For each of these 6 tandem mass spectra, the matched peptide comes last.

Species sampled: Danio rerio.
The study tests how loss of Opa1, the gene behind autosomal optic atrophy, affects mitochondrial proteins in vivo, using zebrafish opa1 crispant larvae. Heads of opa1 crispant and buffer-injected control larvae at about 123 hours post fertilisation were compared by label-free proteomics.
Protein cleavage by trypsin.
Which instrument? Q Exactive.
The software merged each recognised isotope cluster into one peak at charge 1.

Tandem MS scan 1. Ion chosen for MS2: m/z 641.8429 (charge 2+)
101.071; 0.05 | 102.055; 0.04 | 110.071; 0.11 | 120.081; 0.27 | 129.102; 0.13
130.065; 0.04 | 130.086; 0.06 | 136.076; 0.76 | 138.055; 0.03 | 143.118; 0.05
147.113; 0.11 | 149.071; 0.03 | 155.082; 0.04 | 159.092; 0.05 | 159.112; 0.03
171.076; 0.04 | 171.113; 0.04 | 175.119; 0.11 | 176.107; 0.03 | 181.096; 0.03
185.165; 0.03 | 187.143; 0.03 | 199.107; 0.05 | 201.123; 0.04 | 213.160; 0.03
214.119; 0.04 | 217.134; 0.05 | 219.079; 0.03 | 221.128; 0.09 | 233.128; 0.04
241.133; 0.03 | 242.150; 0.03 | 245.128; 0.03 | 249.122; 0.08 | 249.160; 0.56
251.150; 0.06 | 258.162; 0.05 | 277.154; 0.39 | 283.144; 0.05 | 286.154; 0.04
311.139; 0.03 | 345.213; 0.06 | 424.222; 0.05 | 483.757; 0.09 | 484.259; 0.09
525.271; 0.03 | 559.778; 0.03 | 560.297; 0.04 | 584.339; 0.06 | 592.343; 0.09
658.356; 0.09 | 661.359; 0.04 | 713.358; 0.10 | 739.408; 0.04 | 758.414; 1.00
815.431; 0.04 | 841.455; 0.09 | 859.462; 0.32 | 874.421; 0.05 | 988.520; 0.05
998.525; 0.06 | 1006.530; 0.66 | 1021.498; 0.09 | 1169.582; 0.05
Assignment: IYFTPTQSGLR [confident]
Ions assigned:
101.071; 0.05 "Imm-Q" | 102.055; 0.04 "?" | 110.071; 0.11 "?" | 120.081; 0.27 "Imm-F" | 129.102; 0.13 "?"
130.065; 0.04 "?" | 130.086; 0.06 "?" | 136.076; 0.76 "Imm-Y" | 138.055; 0.03 "?" | 143.118; 0.05 "internal-GL-CO"
147.113; 0.11 "?" | 149.071; 0.03 "?" | 155.082; 0.04 "?" | 159.092; 0.05 "?" | 159.112; 0.03 "?"
171.076; 0.04 "?" | 171.113; 0.04 "internal-GL" | 175.119; 0.11 "y1" | 176.107; 0.03 "?" | 181.096; 0.03 "internal-TP-H2O"
185.165; 0.03 "?" | 187.143; 0.03 "?" | 199.107; 0.05 "internal-TP" | 201.123; 0.04 "?" | 213.160; 0.03 "?"
214.119; 0.04 "?" | 217.134; 0.05 "?" | 219.079; 0.03 "?" | 221.128; 0.09 "internal-FT-CO" | 233.128; 0.04 "?"
241.133; 0.03 "?" | 242.150; 0.03 "?" | 245.128; 0.03 "?" | 249.122; 0.08 "internal-FT" | 249.160; 0.56 "a2"
251.150; 0.06 "?" | 258.162; 0.05 "?" | 277.154; 0.39 "b2" | 283.144; 0.05 "internal-YF-CO" | 286.154; 0.04 "?"
311.139; 0.03 "internal-YF" | 345.213; 0.06 "?" | 424.222; 0.05 "b3" | 483.757; 0.09 "?" | 484.259; 0.09 "?"
525.271; 0.03 "b4" | 559.778; 0.03 "?" | 560.297; 0.04 "?" | 584.339; 0.06 "?" | 592.343; 0.09 "?"
658.356; 0.09 "?" | 661.359; 0.04 "y6" | 713.358; 0.10 "?" | 739.408; 0.04 "?" | 758.414; 1.00 "y7"
815.431; 0.04 "?" | 841.455; 0.09 "y8-H2O" | 859.462; 0.32 "y8" | 874.421; 0.05 "?" | 988.520; 0.05 "y9-H2O"
998.525; 0.06 "?" | 1006.530; 0.66 "y9" | 1021.498; 0.09 "?" | 1169.582; 0.05 "?"

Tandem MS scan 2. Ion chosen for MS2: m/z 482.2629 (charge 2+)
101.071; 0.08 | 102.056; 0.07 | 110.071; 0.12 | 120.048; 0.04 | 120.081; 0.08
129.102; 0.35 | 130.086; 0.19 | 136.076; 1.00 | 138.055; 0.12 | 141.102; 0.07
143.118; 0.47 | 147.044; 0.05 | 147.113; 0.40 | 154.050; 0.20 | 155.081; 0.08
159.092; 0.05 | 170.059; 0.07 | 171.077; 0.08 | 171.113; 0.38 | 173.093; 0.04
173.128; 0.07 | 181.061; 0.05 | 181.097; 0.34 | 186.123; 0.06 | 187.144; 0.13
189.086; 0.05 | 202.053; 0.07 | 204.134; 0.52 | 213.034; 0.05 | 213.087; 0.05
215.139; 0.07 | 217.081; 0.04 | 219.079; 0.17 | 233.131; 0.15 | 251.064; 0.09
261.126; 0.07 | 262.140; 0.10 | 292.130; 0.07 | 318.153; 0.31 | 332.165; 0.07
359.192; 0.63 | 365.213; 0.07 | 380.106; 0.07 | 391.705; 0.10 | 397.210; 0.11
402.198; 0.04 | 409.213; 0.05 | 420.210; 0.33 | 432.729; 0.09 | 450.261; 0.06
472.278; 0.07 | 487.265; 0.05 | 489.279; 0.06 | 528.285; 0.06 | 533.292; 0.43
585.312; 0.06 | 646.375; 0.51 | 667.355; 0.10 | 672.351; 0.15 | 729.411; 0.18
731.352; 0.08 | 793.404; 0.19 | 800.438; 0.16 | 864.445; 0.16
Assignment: VAM(ox)IITDGK [confident]
Ions assigned:
101.071; 0.08 "?" | 102.056; 0.07 "?" | 110.071; 0.12 "?" | 120.048; 0.04 "?" | 120.081; 0.08 "?"
129.102; 0.35 "y1-H2O" | 130.086; 0.19 "y1-NH3" | 136.076; 1.00 "?" | 138.055; 0.12 "?" | 141.102; 0.07 "?"
143.118; 0.47 "a2" | 147.044; 0.05 "?" | 147.113; 0.40 "y1" | 154.050; 0.20 "?" | 155.081; 0.08 "?"
159.092; 0.05 "?" | 170.059; 0.07 "?" | 171.077; 0.08 "?" | 171.113; 0.38 "b2" | 173.093; 0.04 "?"
173.128; 0.07 "?" | 181.061; 0.05 "?" | 181.097; 0.34 "?" | 186.123; 0.06 "y2-H2O" | 187.144; 0.13 "internal-IT-CO"
189.086; 0.05 "internal-TD-CO" | 202.053; 0.07 "?" | 204.134; 0.52 "y2" | 213.034; 0.05 "?" | 213.087; 0.05 "?"
215.139; 0.07 "internal-IT" | 217.081; 0.04 "internal-TD" | 219.079; 0.17 "internal-AM(ox)" | 233.131; 0.15 "internal-M(ox)I-CO" | 251.064; 0.09 "?"
261.126; 0.07 "internal-M(ox)I" | 262.140; 0.10 "?" | 292.130; 0.07 "?" | 318.153; 0.31 "?" | 332.165; 0.07 "internal-AM(ox)I"
359.192; 0.63 "?" | 365.213; 0.07 "y7-CH4SO^2" | 380.106; 0.07 "?" | 391.705; 0.10 "?" | 397.210; 0.11 "y7^2"
402.198; 0.04 "y4-H2O" | 409.213; 0.05 "?" | 420.210; 0.33 "y4" | 432.729; 0.09 "y8^2" | 450.261; 0.06 "p-CH4SO^2"
472.278; 0.07 "?" | 487.265; 0.05 "?" | 489.279; 0.06 "?" | 528.285; 0.06 "?" | 533.292; 0.43 "y5"
585.312; 0.06 "?" | 646.375; 0.51 "y6" | 667.355; 0.10 "?" | 672.351; 0.15 "?" | 729.411; 0.18 "y7-CH4SO"
731.352; 0.08 "?" | 793.404; 0.19 "y7" | 800.438; 0.16 "?" | 864.445; 0.16 "y8"

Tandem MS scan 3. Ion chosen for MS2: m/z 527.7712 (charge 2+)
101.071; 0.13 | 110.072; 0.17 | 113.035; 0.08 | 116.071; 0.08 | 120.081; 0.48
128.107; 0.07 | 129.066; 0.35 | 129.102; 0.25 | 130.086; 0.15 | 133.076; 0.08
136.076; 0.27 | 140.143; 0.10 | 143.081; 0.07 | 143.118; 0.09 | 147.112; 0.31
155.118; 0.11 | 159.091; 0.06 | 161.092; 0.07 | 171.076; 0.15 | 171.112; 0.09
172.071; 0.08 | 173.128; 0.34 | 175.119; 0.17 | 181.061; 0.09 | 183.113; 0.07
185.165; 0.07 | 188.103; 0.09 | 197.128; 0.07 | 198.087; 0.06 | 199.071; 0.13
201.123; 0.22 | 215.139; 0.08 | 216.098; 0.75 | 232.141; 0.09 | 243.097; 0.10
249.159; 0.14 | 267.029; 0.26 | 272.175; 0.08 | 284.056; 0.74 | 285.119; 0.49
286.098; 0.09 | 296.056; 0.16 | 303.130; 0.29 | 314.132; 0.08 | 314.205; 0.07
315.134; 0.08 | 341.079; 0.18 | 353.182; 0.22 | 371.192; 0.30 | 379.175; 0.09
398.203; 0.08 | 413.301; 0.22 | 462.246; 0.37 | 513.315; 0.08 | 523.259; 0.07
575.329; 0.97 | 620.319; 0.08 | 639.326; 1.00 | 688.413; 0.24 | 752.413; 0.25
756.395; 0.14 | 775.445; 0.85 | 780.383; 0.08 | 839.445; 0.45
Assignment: TNSILFM(ox)GR [confident]
Ions assigned:
101.071; 0.13 "?" | 110.072; 0.17 "?" | 113.035; 0.08 "?" | 116.071; 0.08 "?" | 120.081; 0.48 "Imm-F"
128.107; 0.07 "?" | 129.066; 0.35 "?" | 129.102; 0.25 "?" | 130.086; 0.15 "?" | 133.076; 0.08 "?"
136.076; 0.27 "?" | 140.143; 0.10 "?" | 143.081; 0.07 "?" | 143.118; 0.09 "?" | 147.112; 0.31 "?"
155.118; 0.11 "?" | 159.091; 0.06 "?" | 161.092; 0.07 "?" | 171.076; 0.15 "?" | 171.112; 0.09 "?"
172.071; 0.08 "?" | 173.128; 0.34 "?" | 175.119; 0.17 "y1" | 181.061; 0.09 "?" | 183.113; 0.07 "?"
185.165; 0.07 "?" | 188.103; 0.09 "a2" | 197.128; 0.07 "?" | 198.087; 0.06 "b2-H2O" | 199.071; 0.13 "b2-NH3"
201.123; 0.22 "?" | 215.139; 0.08 "?" | 216.098; 0.75 "b2" | 232.141; 0.09 "y2" | 243.097; 0.10 "?"
249.159; 0.14 "?" | 267.029; 0.26 "?" | 272.175; 0.08 "?" | 284.056; 0.74 "?" | 285.119; 0.49 "b3-H2O"
286.098; 0.09 "?" | 296.056; 0.16 "?" | 303.130; 0.29 "b3" | 314.132; 0.08 "?" | 314.205; 0.07 "internal-SIL"
315.134; 0.08 "?" | 341.079; 0.18 "?" | 353.182; 0.22 "?" | 371.192; 0.30 "?" | 379.175; 0.09 "y3"
398.203; 0.08 "b4-H2O" | 413.301; 0.22 "?" | 462.246; 0.37 "y4-CH4SO" | 513.315; 0.08 "?" | 523.259; 0.07 "?"
575.329; 0.97 "y5-CH4SO" | 620.319; 0.08 "?" | 639.326; 1.00 "y5" | 688.413; 0.24 "y6-CH4SO" | 752.413; 0.25 "y6"
756.395; 0.14 "?" | 775.445; 0.85 "y7-CH4SO" | 780.383; 0.08 "?" | 839.445; 0.45 "y7"

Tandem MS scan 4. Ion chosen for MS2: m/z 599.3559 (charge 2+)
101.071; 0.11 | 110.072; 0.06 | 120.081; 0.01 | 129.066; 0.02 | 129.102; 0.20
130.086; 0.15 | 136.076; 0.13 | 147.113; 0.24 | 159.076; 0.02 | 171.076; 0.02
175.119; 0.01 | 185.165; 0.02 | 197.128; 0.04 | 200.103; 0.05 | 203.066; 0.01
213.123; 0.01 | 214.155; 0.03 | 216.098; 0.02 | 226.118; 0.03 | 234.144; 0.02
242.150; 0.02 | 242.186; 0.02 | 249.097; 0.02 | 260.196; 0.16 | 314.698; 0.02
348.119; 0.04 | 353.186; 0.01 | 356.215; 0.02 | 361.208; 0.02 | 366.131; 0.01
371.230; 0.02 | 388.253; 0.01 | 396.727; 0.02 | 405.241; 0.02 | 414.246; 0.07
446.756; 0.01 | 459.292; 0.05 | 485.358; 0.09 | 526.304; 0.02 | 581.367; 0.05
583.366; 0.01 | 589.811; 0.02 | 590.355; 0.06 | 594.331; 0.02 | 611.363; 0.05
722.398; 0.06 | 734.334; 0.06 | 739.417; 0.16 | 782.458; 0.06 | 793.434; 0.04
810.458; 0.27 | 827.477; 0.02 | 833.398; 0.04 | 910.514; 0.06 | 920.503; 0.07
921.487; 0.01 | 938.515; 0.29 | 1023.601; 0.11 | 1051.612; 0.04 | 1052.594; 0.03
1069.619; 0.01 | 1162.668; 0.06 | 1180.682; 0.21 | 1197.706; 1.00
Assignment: QLRNVQAQLK [confident]
Ions assigned:
101.071; 0.11 "a1" | 110.072; 0.06 "?" | 120.081; 0.01 "?" | 129.066; 0.02 "?" | 129.102; 0.20 "y1-H2O"
130.086; 0.15 "y1-NH3" | 136.076; 0.13 "?" | 147.113; 0.24 "y1" | 159.076; 0.02 "?" | 171.076; 0.02 "?"
175.119; 0.01 "?" | 185.165; 0.02 "?" | 197.128; 0.04 "?" | 200.103; 0.05 "internal-QA" | 203.066; 0.01 "?"
213.123; 0.01 "?" | 214.155; 0.03 "a2" | 216.098; 0.02 "?" | 226.118; 0.03 "?" | 234.144; 0.02 "?"
242.150; 0.02 "b2" | 242.186; 0.02 "y2-H2O" | 249.097; 0.02 "?" | 260.196; 0.16 "y2" | 314.698; 0.02 "?"
348.119; 0.04 "?" | 353.186; 0.01 "?" | 356.215; 0.02 "?" | 361.208; 0.02 "b6-H2O^2" | 366.131; 0.01 "?"
371.230; 0.02 "y3-NH3" | 388.253; 0.01 "y3" | 396.727; 0.02 "b7-H2O^2" | 405.241; 0.02 "?" | 414.246; 0.07 "?"
446.756; 0.01 "?" | 459.292; 0.05 "y4" | 485.358; 0.09 "?" | 526.304; 0.02 "b9^2" | 581.367; 0.05 "?"
583.366; 0.01 "a5" | 589.811; 0.02 "?" | 590.355; 0.06 "p-H2O^2" | 594.331; 0.02 "b5-NH3" | 611.363; 0.05 "b5"
722.398; 0.06 "b6-NH3" | 734.334; 0.06 "?" | 739.417; 0.16 "b6" | 782.458; 0.06 "a7" | 793.434; 0.04 "b7-NH3"
810.458; 0.27 "b7" | 827.477; 0.02 "?" | 833.398; 0.04 "?" | 910.514; 0.06 "?" | 920.503; 0.07 "b8-H2O"
921.487; 0.01 "b8-NH3" | 938.515; 0.29 "b8" | 1023.601; 0.11 "?" | 1051.612; 0.04 "?" | 1052.594; 0.03 "?"
1069.619; 0.01 "?" | 1162.668; 0.06 "?" | 1180.682; 0.21 "?" | 1197.706; 1.00 "p"

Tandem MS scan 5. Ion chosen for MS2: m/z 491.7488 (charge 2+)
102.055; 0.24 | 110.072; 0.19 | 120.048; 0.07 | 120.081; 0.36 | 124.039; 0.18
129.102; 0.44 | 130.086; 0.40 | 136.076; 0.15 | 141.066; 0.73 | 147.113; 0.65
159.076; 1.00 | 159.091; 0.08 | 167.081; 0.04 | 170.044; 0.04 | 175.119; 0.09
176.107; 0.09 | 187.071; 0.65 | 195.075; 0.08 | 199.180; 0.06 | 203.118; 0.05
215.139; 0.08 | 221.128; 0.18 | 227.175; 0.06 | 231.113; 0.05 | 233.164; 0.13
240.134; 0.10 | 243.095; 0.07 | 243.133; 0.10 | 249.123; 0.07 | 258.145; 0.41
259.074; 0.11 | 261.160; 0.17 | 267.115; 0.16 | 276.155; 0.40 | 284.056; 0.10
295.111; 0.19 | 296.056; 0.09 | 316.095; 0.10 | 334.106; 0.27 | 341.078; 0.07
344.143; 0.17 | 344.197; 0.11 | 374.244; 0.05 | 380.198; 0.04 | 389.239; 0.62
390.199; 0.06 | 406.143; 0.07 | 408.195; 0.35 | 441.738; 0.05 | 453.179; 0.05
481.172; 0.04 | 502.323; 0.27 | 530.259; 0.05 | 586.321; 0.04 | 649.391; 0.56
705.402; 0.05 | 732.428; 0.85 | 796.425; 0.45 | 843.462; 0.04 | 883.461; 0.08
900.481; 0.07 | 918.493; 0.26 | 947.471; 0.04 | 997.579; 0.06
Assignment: GEM(ox)FILEK [confident]
Ions assigned:
102.055; 0.24 "Imm-E" | 110.072; 0.19 "?" | 120.048; 0.07 "?" | 120.081; 0.36 "Imm-F" | 124.039; 0.18 "?"
129.102; 0.44 "y1-H2O" | 130.086; 0.40 "y1-NH3" | 136.076; 0.15 "?" | 141.066; 0.73 "?" | 147.113; 0.65 "y1"
159.076; 1.00 "a2" | 159.091; 0.08 "?" | 167.081; 0.04 "?" | 170.044; 0.04 "?" | 175.119; 0.09 "?"
176.107; 0.09 "?" | 187.071; 0.65 "b2" | 195.075; 0.08 "?" | 199.180; 0.06 "internal-IL-CO" | 203.118; 0.05 "?"
215.139; 0.08 "internal-LE-CO" | 221.128; 0.18 "?" | 227.175; 0.06 "internal-IL" | 231.113; 0.05 "?" | 233.164; 0.13 "internal-FI-CO"
240.134; 0.10 "?" | 243.095; 0.07 "?" | 243.133; 0.10 "internal-LE" | 249.123; 0.07 "?" | 258.145; 0.41 "y2-H2O"
259.074; 0.11 "?" | 261.160; 0.17 "internal-FI" | 267.115; 0.16 "internal-M(ox)F-CO" | 276.155; 0.40 "y2" | 284.056; 0.10 "?"
295.111; 0.19 "internal-M(ox)F" | 296.056; 0.09 "?" | 316.095; 0.10 "b3-H2O" | 334.106; 0.27 "b3" | 341.078; 0.07 "?"
344.143; 0.17 "?" | 344.197; 0.11 "?" | 374.244; 0.05 "internal-FIL" | 380.198; 0.04 "?" | 389.239; 0.62 "y3"
390.199; 0.06 "y6-NH3^2" | 406.143; 0.07 "?" | 408.195; 0.35 "internal-M(ox)FI" | 441.738; 0.05 "?" | 453.179; 0.05 "a4"
481.172; 0.04 "b4" | 502.323; 0.27 "y4" | 530.259; 0.05 "b5-CH4SO" | 586.321; 0.04 "?" | 649.391; 0.56 "y5"
705.402; 0.05 "?" | 732.428; 0.85 "y6-CH4SO" | 796.425; 0.45 "y6" | 843.462; 0.04 "?" | 883.461; 0.08 "?"
900.481; 0.07 "?" | 918.493; 0.26 "?" | 947.471; 0.04 "?" | 997.579; 0.06 "?"

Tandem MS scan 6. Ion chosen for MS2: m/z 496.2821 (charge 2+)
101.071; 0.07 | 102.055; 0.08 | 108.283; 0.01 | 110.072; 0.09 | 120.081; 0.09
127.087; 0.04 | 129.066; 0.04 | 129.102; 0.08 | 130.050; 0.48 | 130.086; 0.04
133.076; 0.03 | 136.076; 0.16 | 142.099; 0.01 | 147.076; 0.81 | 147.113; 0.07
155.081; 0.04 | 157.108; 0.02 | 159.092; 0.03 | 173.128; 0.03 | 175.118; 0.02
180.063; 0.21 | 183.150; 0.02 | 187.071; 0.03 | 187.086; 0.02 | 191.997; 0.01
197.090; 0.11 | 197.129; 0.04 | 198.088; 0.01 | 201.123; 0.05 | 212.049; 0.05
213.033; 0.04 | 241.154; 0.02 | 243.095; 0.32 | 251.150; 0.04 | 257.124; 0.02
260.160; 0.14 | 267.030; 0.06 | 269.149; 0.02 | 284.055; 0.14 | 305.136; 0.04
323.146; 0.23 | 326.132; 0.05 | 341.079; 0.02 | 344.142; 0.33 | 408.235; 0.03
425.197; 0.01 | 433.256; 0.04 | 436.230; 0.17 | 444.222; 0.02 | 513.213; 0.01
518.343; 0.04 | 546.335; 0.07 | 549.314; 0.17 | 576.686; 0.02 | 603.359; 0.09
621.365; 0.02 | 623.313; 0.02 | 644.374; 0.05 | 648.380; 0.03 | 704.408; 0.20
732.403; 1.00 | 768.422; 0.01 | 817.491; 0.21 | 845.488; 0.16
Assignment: RLYIGEIQ [confident]
Ions assigned:
101.071; 0.07 "Imm-Q" | 102.055; 0.08 "Imm-E" | 108.283; 0.01 "?" | 110.072; 0.09 "?" | 120.081; 0.09 "?"
127.087; 0.04 "?" | 129.066; 0.04 "y1-H2O" | 129.102; 0.08 "?" | 130.050; 0.48 "y1-NH3" | 130.086; 0.04 "?"
133.076; 0.03 "?" | 136.076; 0.16 "Imm-Y" | 142.099; 0.01 "?" | 147.076; 0.81 "y1" | 147.113; 0.07 "?"
155.081; 0.04 "?" | 157.108; 0.02 "?" | 159.092; 0.03 "?" | 173.128; 0.03 "?" | 175.118; 0.02 "?"
180.063; 0.21 "?" | 183.150; 0.02 "?" | 187.071; 0.03 "internal-GE" | 187.086; 0.02 "?" | 191.997; 0.01 "?"
197.090; 0.11 "?" | 197.129; 0.04 "?" | 198.088; 0.01 "?" | 201.123; 0.05 "?" | 212.049; 0.05 "?"
213.033; 0.04 "?" | 241.154; 0.02 "?" | 243.095; 0.32 "?" | 251.150; 0.04 "?" | 257.124; 0.02 "?"
260.160; 0.14 "y2" | 267.030; 0.06 "?" | 269.149; 0.02 "?" | 284.055; 0.14 "?" | 305.136; 0.04 "?"
323.146; 0.23 "?" | 326.132; 0.05 "?" | 341.079; 0.02 "?" | 344.142; 0.33 "?" | 408.235; 0.03 "?"
425.197; 0.01 "?" | 433.256; 0.04 "b3" | 436.230; 0.17 "?" | 444.222; 0.02 "?" | 513.213; 0.01 "?"
518.343; 0.04 "a4" | 546.335; 0.07 "b4" | 549.314; 0.17 "?" | 576.686; 0.02 "?" | 603.359; 0.09 "b5"
621.365; 0.02 "?" | 623.313; 0.02 "?" | 644.374; 0.05 "?" | 648.380; 0.03 "?" | 704.408; 0.20 "a6"
732.403; 1.00 "b6" | 768.422; 0.01 "?" | 817.491; 0.21 "a7" | 845.488; 0.16 "b7"